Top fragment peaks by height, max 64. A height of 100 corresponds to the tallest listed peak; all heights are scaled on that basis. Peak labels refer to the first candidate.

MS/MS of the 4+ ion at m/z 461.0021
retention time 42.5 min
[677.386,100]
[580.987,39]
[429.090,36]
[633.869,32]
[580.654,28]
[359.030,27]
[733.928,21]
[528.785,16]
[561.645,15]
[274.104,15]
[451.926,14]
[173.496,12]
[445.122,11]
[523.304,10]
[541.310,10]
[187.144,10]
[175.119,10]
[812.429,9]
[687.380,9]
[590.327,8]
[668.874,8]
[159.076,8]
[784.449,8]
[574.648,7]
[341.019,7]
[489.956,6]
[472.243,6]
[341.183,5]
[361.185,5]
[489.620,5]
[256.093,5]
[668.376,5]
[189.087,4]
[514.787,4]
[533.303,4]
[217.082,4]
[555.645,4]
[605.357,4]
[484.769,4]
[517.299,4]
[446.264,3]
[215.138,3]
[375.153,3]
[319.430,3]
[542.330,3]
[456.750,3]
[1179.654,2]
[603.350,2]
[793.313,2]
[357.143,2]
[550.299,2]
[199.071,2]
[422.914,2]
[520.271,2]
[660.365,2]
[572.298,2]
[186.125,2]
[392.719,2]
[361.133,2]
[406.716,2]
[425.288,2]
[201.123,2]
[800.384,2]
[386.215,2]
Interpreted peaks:
175.119 → y(1)
361.185 → y(3)
812.429 → y(7)
406.716 → y(7)^2+
484.769 → y(8)^2+
541.310 → y(9)^2+
605.357 → y(10)^2+
633.869 → y(11)^2+
422.914 → y(11)^3+
677.386 → y(12)^2+
451.926 → y(12)^3+
733.928 → y(13)^2+
489.620 → y(13)^3+
784.449 → y(14)^2+
523.304 → y(14)^3+
561.645 → y(15)^3+
580.654 → y(16)^3+
159.076 → b(2)
274.104 → b(3)
375.153 → b(4)
668.376 → y(12)-18^2+
668.874 → y(12)-17^2+
256.093 → b(3)-18
357.143 → b(4)-18
456.750 → precursor-17^4+
186.125 → internal-GK
187.144 → internal-TI-28
189.087 → internal-DT-28
199.071 → internal-DT-18
201.123 → internal-IS
215.138 → internal-TI
217.082 → internal-DT
489.956 → y(13)^3+ 13C
580.987 → y(16)^3+ 13C
ID: TGDTISGKIRPPKEGER
P(correct): 0.99
PTMs: none
Chemical formula: C77H133N25O27
Monoisotopic mass: 1839.9803 Da
Error: -0.5 ppm
Share of listed intensity explained: 67%
Bonds covered: 12 of 16
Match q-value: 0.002
Observed mass: 1839.979 Da

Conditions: Protease used: trypsin. The technique used to fragment the peptides was HCD.